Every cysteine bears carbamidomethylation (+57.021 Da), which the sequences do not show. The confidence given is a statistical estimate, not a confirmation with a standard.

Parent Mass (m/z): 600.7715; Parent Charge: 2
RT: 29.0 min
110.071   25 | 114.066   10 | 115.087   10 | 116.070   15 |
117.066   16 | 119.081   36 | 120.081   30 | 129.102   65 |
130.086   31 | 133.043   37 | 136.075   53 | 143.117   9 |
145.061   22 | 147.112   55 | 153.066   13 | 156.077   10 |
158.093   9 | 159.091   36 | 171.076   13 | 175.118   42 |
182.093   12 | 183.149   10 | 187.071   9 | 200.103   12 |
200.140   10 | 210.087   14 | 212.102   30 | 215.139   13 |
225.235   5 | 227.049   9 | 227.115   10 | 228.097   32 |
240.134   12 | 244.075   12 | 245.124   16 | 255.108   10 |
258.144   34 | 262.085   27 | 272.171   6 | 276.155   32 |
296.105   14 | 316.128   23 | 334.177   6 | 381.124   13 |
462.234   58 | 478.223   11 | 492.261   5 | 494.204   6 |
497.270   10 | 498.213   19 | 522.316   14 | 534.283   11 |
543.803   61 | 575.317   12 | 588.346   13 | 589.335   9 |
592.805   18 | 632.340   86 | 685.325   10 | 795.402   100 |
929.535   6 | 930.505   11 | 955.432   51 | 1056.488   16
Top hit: GSTCYGLWEK
Reliability: 0.99
Close rivals: -
PTMs: only the fixed ones; Chemical formula: C53H77N13O17S; Monoisotopic mass: 1199.5281 Da; Intensity explained: 58%; Source protein: Bone morphogenetic protein receptor type-2 (BMPR2, Q13873); Residues: 63-72; Protein's organism: Homo sapiens; Observed mass: 1199.528 Da; Stretches of unproven order: G1-S2
Fragment assignments:
* 795.40 = y6
* 632.34 = y5
* 129.10 = y1-H2O
* 462.23 = y3
* 147.11 = y1
* 136.08 = immonium Y
* 955.43 = y7
* 133.04 = immonium C(cam)
* 159.09 = immonium W
* 258.14 = y2-H2O
* 228.10 = b3-H2O
* 276.16 = y2
* 130.09 = y1-NH3
* 262.09 = TC internal
* 316.13 = WE internal
* 145.06 = b2
* 117.07 = a2
* 1056.49 = y8
* 381.12 = CYG internal
* 244.08 = TC-H2O internal
* 575.32 = y4
* 478.22 = y7^2
* 334.18 = YGL internal
* 494.20 = CYGL internal

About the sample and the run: Species: Homo sapiens. Sample details: material: urine; clinical group: healthy; extract: protein fraction (ultrafiltration retentate, digested); fraction: fraction 6; method: LC-MS/MS, Q Exactive. Dissociation method: HCD.